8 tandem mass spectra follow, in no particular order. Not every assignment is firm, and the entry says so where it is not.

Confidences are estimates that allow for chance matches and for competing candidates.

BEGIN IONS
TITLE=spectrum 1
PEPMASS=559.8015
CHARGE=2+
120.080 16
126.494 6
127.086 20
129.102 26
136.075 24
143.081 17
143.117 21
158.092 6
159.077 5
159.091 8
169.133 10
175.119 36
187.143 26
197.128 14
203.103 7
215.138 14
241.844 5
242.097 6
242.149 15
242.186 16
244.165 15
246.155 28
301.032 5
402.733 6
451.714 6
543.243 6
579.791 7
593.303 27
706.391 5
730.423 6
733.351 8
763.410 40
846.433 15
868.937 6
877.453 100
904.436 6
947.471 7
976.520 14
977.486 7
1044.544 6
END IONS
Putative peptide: AAVNGID(cam)VFR
Conf.: 0.70
Identified fragments: {"y1": 175.12, "y4": 593.30, "y5": 706.39, "y6": 763.41, "y7": 877.45, "y8": 976.52, "b2": 143.08, "b3": 242.15, "y1-NH3": 158.09, "F immonium": 120.08}

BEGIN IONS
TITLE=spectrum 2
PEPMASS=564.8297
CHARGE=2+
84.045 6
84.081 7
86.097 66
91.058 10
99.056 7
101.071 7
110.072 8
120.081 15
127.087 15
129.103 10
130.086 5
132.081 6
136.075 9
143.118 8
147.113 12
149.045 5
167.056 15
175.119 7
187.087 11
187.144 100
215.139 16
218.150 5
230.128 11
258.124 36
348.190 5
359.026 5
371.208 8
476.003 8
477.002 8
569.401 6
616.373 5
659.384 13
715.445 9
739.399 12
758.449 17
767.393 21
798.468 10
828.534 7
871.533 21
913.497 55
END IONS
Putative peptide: AWLVAK(carb)IER
Conf.: 0.85
Identified fragments: {"y1": 175.12, "y5": 659.38, "y6": 758.45, "y7": 871.53, "b2": 258.12, "b3": 371.21, "a2": 230.13, "E-H2O immonium": 84.05, "L/I immonium": 86.10}

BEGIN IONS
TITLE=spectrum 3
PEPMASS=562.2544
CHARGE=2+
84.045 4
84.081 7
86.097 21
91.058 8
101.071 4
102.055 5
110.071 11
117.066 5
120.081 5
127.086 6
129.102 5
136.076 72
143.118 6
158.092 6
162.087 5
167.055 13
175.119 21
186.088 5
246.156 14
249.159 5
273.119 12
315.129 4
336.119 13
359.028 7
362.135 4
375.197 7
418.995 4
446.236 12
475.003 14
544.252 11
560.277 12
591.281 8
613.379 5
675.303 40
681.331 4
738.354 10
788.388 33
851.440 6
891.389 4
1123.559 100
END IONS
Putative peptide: N(deam)GYLDEQQR
Conf.: 0.95
Identified fragments: {"y1": 175.12, "y4": 560.28, "y5": 675.30, "y6": 788.39, "b3": 336.12, "y1-NH3": 158.09, "E-H2O immonium": 84.05, "L/I immonium": 86.10, "Q immonium": 101.07, "E immonium": 102.06, "Y immonium": 136.08}

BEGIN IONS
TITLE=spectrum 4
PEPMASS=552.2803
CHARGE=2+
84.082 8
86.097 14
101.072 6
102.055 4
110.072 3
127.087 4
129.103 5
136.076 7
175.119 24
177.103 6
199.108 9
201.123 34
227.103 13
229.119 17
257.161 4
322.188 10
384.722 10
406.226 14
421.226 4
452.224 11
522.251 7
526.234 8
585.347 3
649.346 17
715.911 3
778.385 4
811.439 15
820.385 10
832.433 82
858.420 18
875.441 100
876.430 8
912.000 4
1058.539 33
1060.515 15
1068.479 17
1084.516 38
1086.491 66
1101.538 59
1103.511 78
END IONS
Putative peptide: VEPEGK(carb)VM(ox)R
Conf.: 0.90
Identified fragments: {"y1": 175.12, "y3": 421.23, "y5": 649.35, "y6": 778.39, "y7": 875.44, "b2": 229.12, "y5-CH4SO": 585.35, "y7-CH4SO": 811.44, "y7-NH3": 858.42, "a2": 201.12, "E immonium": 102.06}

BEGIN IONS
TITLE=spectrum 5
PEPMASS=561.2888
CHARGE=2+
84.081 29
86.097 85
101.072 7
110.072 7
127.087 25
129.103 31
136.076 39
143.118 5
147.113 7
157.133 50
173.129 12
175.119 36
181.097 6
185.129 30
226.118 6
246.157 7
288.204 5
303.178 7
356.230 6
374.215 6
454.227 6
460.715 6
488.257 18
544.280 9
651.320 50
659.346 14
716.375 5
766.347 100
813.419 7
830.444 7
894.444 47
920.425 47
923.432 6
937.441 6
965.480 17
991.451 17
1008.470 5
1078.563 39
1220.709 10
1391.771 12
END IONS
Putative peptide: LAK(carb)DYNAQR
Conf.: 0.80
Also possible: (carb)-LAKDYNAQR 0.05
Localization is not certain.
Identified fragments, taking the likeliest candidate: {"y1": 175.12, "y2": 303.18, "y3": 374.22, "y4": 488.26, "y5": 651.32, "y6": 766.35, "y7": 937.44, "b2": 185.13, "b3": 356.23, "y7-NH3": 920.43, "y7-NH3^2": 460.72, "y8-NH3": 991.45, "b4-NH3": 454.23, "a2": 157.13, "L/I immonium": 86.10, "Q immonium": 101.07, "Y immonium": 136.08}

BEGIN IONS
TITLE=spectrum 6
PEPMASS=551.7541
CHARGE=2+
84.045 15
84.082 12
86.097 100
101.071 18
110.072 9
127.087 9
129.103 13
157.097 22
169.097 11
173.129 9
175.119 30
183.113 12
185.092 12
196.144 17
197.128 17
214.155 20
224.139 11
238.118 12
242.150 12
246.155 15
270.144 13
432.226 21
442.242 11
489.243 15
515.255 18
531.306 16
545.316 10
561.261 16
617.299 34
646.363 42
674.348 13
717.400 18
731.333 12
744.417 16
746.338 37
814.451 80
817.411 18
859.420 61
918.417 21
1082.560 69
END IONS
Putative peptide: SPDEIEAE(cam)R
Conf.: 0.70
Identified fragments: {"y1": 175.12, "y3": 432.23, "y4": 561.26, "y5": 674.35, "y7": 918.42, "b2": 185.09, "a2": 157.10, "E-H2O immonium": 84.05, "L/I immonium": 86.10}

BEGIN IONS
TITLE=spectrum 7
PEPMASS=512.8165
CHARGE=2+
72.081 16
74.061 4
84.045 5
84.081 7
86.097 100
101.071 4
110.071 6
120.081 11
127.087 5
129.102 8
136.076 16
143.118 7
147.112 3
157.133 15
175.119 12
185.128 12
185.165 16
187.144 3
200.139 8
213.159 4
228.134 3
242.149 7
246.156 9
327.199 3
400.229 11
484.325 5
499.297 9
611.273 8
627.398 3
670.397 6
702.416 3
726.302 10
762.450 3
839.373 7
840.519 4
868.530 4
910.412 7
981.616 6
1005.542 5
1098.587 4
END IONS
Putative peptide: LAGIK(carb)VPQR
Conf.: 0.75
Identified fragments: {"y1": 175.12, "y3": 400.23, "y4": 499.30, "y5": 670.40, "b2": 185.13, "b3": 242.15, "a2": 157.13, "V immonium": 72.08, "Q-NH3 immonium": 84.05, "L/I immonium": 86.10, "Q immonium": 101.07}

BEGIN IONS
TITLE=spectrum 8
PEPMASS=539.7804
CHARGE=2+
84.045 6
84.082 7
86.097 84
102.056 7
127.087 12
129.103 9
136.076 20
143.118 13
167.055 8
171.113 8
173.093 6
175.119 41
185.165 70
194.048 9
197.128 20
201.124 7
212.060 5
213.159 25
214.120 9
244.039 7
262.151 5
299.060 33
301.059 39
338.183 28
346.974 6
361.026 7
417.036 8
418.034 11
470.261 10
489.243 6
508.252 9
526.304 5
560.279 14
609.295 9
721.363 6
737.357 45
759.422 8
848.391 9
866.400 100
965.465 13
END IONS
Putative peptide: IVEGATFE(cam)R
Conf.: 0.75
Identified fragments: {"y1": 175.12, "y3": 508.25, "y4": 609.30, "y6": 737.36, "y7": 866.40, "y8": 965.47, "b2": 213.16, "b5": 470.26, "y7-H2O": 848.39, "a2": 185.17, "int AT": 173.09, "E-H2O immonium": 84.05, "L/I immonium": 86.10, "E immonium": 102.06}

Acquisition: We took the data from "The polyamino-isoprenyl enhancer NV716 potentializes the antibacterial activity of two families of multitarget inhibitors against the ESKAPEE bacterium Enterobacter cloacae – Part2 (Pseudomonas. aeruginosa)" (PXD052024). Source species: Pseudomonas aeruginosa BWHPSA046. Proteins were proteolysed with trypsin. The instrument was Q Exactive Plus. Fragment m/z values are singly charged equivalents where a charge could be assigned, and as recorded otherwise.